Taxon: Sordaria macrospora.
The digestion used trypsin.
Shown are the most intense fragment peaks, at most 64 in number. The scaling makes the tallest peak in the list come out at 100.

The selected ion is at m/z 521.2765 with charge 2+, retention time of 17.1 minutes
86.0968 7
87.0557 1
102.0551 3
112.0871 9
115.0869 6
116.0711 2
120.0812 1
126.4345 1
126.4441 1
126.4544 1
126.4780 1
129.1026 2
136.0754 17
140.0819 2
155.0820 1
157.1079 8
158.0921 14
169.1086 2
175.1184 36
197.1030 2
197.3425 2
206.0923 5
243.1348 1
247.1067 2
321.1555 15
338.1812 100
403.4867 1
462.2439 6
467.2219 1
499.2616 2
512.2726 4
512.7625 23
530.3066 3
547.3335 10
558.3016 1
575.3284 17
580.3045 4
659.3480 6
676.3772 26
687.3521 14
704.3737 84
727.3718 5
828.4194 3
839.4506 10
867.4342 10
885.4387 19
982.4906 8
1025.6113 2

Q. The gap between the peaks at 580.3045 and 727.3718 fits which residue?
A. Peak-to-peak difference 147.0673; matches phenylalanine (F), residue mass 147.0684.

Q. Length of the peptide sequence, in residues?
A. Length: 8 residues.

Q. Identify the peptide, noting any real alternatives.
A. RGTFIEYR
Probability correct: 99%

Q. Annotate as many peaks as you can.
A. y2 at 338.1812, b6 at 704.3737, y1 at 175.1184, a6 at 676.3772, precursor-NH3²⁺ at 512.7625, y7 at 885.4387, b5 at 575.3284, imm. Y at 136.0754, y2-NH3 at 321.1555, b6-NH3 at 687.3521, y1-NH3 at 158.0921, a5 at 547.3335, b7 at 867.4342, imm. R-NH3 at 112.0871, y1-H2O at 157.1079, imm. L/I at 86.0968, b4 at 462.2439, y5 at 727.3718, precursor-H2O²⁺ at 512.2726, y4 at 580.3045, imm. E at 102.0551, y6 at 828.4194, b2-NH3 at 197.1030, imm. F at 120.0812, int IE at 243.1348, y3 at 467.2219, b5-NH3 at 558.3016

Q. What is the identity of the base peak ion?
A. m/z: 338.1812 | Ion: y2 | Description: the last 2 residues (YR), charge 1+

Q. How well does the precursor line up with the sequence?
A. Calculation gives m/z 521.2774, hence an error of -1.8 ppm.

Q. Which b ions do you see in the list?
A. b4, b5, b6 and b7.